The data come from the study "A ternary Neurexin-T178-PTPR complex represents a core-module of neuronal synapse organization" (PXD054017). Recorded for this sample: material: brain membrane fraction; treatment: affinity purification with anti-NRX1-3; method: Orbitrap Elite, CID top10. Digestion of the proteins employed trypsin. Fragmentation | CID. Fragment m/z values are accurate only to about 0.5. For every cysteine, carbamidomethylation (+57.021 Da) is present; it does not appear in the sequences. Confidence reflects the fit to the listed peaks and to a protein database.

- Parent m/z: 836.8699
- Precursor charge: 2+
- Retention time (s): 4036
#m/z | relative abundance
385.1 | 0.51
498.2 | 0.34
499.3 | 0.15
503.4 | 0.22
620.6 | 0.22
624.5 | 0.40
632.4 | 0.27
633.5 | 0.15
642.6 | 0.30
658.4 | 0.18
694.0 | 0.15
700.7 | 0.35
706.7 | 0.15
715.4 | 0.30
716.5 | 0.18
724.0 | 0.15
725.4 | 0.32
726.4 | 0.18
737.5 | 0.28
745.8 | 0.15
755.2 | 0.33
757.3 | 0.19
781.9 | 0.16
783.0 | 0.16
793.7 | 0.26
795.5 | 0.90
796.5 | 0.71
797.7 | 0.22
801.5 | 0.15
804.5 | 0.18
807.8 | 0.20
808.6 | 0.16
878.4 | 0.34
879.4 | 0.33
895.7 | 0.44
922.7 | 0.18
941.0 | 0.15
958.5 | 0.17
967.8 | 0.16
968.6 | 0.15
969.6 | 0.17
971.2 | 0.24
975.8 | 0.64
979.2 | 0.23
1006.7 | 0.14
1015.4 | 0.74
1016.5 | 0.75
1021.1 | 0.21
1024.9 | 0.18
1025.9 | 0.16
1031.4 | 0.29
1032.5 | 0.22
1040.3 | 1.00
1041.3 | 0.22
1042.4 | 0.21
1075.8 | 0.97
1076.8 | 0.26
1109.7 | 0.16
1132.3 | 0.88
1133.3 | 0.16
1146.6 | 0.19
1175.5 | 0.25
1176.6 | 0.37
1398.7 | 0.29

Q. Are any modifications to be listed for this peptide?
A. Yes, list cyclisation to pyroglutamate on the N-terminus.

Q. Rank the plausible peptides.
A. {"[-17.0265]-QICLCGYYENLEK": 0.99}

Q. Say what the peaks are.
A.
  503.4 y4
  632.4 y5
  795.5 y6
  958.5 y7
  1015.4 y8
  1175.5 y9
  385.1 b3
  498.2 b4
  658.4 b5
  715.4 b6
  878.4 b7
  499.3 b4 M+1
  633.5 y5 M+1

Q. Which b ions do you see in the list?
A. b3, b4, b5, b6 and b7.

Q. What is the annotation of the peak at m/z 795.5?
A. What appears at m/z 795.5 is y6, namely the last 6 residues (YENLEK), charge 1+.

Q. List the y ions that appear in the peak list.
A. y4, y5, y6, y7, y8 and y9.

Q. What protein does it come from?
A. Rap guanine nucleotide exchange factor 4 (Rapgef4, Q9EQZ6, Mus musculus), residues 54 to 66.